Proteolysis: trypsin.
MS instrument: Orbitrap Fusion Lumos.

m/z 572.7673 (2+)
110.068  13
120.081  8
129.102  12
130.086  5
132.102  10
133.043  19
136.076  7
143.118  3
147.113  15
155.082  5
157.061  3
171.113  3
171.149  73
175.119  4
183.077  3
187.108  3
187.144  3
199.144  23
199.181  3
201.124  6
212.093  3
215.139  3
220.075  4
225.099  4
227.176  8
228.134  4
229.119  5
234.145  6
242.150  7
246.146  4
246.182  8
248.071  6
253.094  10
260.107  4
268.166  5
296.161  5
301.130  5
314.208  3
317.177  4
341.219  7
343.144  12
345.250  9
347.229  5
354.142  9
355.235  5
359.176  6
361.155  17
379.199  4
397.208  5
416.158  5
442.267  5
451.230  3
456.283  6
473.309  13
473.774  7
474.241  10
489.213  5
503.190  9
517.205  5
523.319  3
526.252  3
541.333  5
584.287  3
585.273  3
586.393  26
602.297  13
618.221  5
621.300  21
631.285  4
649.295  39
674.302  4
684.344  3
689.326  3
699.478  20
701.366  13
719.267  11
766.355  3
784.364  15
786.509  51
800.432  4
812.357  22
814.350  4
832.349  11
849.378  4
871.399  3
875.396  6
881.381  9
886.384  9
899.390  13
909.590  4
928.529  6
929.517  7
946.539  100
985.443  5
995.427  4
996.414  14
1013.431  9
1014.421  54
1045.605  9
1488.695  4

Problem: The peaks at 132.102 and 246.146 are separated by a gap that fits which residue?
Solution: The interval measures 114.044 and matches asparagine (N), residue mass 114.043.

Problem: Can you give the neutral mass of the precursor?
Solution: With 1.00728 as the proton mass, (m/z − 1.00728) × 2 = 1143.520 Da.

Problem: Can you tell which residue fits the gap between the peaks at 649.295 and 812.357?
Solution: Delta = 163.062; match: tyrosine (Y) (residue mass 163.063).

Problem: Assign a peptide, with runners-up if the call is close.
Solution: [-17.0265]-QALTDHYSNL, high

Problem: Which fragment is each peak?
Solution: {"132.102": "y1", "246.146": "y2", "849.378": "y7", "183.077": "b2", "296.161": "b3", "397.208": "b4", "649.295": "b6", "812.357": "b7", "899.390": "b8", "1013.431": "b9", "228.134": "y2-H2O", "229.119": "y2-NH3", "832.349": "y7-NH3", "379.199": "b4-H2O", "631.285": "b6-H2O", "881.381": "b8-H2O", "995.427": "b9-H2O", "996.414": "b9-NH3", "155.082": "a2", "268.166": "a3", "621.300": "a6", "784.364": "a7", "871.399": "a8", "985.443": "a9", "136.076": "imm Y"}